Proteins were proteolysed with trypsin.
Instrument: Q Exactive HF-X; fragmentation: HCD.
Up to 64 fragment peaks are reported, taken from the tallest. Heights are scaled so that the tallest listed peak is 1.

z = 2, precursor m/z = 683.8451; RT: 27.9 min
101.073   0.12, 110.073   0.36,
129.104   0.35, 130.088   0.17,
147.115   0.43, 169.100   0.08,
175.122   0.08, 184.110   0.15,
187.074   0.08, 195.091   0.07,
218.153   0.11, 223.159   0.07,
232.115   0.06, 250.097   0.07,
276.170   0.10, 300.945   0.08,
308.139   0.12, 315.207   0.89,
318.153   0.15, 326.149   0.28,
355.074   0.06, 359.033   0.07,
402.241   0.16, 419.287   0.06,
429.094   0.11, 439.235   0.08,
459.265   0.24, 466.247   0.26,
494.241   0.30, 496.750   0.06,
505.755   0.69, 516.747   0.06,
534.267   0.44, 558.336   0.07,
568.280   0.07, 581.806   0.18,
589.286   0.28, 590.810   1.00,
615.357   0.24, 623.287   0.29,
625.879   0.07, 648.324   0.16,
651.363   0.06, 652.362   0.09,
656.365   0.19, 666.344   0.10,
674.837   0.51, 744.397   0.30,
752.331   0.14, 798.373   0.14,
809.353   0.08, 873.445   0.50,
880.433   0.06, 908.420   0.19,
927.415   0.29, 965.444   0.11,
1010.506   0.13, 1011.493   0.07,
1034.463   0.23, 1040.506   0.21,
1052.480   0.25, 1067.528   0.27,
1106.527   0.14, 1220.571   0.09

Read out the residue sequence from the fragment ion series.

The precursor at m/z 683.8451, charge 2+, has a neutral mass of 1365.676 Da.

The y series goes from the C-terminus, and its starting value is water plus a proton (19.018):
y1 147.115: +128.097 = K
y2 218.153: +71.038 = A
y3 315.207: +97.054 = P
y4 402.241: +87.034 = S
y5 459.265: +57.024 = G
y6 558.336: +99.071 = V
y7 615.357: +57.021 = G
y8 744.397: +129.040 = E
y9 873.445: +129.048 = E
y10 1010.506: +137.061 = H
y11 1067.528: +57.022 = G
From the last y ion up to MH+: 299.15 = a gap consistent with L/I + W

The b ladder begins at 1.007 (a proton) and is read from the N-terminus:
b ion 187.074: +186.067 = a gap consistent with W, or A + D, or E + G
b ion 494.241: +307.167 = a stretch of undetermined residues
b ion 623.287: +129.046 = E
b ion 752.331: +129.044 = E
b ion 809.353: +57.022 = G
b ion 908.420: +99.067 = V
b ion 965.444: +57.024 = G
b ion 1052.480: +87.036 = S
b ion 1220.571: +168.091 = a gap consistent with A + P
Final b -> MH+ less water: 128.10 = K

Across the two ladders, b 187.074 to the complement of y 1067.528: 113.09 = L/I

Partial sequence: <186.067>LGHEEGVGSPAK. Mass does not tell L from I, so L stands for either.

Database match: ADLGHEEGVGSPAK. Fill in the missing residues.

186.067: AD, 186.064 by calculation
Peptide mass: 1365.652 Da (calculated).

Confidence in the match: confident, 99%
Matched peaks:
mz,ion
147.12,y1
218.15,y2
315.21,y3
402.24,y4
459.27,y5
558.34,y6
615.36,y7
744.40,y8
873.45,y9
1010.51,y10
505.76,y10 2+
1067.53,y11
534.27,y11 2+
590.81,y12 2+
648.32,y13 2+
187.07,b2
494.24,b5
623.29,b6
752.33,b7
809.35,b8
908.42,b9
965.44,b10
1052.48,b11
1220.57,b13
129.10,y1-H2O
130.09,y1-NH3
496.75,y10-H2O 2+
581.81,y12-H2O 2+
1034.46,b11-H2O
466.25,a5
880.43,a9
674.84,precursor-H2O 2+
169.10,internal PA
195.09,internal GH
110.07,immonium H